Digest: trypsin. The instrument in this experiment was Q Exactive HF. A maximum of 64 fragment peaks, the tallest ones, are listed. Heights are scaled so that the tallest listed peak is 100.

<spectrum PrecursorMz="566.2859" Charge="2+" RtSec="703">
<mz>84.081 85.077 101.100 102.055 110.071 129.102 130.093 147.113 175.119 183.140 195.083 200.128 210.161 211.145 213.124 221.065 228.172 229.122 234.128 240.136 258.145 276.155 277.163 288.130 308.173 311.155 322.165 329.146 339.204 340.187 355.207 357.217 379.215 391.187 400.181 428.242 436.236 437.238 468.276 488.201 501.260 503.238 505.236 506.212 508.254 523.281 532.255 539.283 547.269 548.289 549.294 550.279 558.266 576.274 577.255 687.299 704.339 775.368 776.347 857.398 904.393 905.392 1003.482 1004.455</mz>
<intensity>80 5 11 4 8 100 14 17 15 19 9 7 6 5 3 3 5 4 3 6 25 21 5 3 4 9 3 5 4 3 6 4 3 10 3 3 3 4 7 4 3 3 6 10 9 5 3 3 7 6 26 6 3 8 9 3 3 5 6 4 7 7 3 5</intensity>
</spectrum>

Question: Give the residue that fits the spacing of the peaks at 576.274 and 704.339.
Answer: Here the gap is 128.065, a match for glutamine (Q) with its residue mass of 128.059.

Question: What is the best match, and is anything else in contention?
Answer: KVEAQANDEK
Assignment confidence: almost certain

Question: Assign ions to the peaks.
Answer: Imm-K-NH3 at 84.081; Imm-E at 102.055; y1-H2O at 129.102; y1 at 147.113; b2-H2O at 210.161; b2-NH3 at 211.145; b2 at 228.172; y2-H2O at 258.145; y2 at 276.155; EAQ internal at 329.146; b3-H2O at 339.204; b3-NH3 at 340.187; b3 at 357.217; y3 at 391.187; b4 at 428.242; y4-NH3 at 488.201; y4 at 505.236; b5-NH3 at 539.283; y5-H2O at 558.266; y5 at 576.274; y6-NH3 at 687.299; y6 at 704.339; y7 at 775.368; y8 at 904.393; y8+i at 905.392; y9 at 1003.482

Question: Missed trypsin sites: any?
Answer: Missed after K1; count 1.

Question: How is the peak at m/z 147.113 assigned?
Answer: Identity of m/z 147.113: y1 - the last residue (K), charge 1+.

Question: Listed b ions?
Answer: b2, b3 and b4.

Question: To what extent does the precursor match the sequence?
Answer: The calculated value is m/z 566.2857, and the resulting error is +0.4 ppm.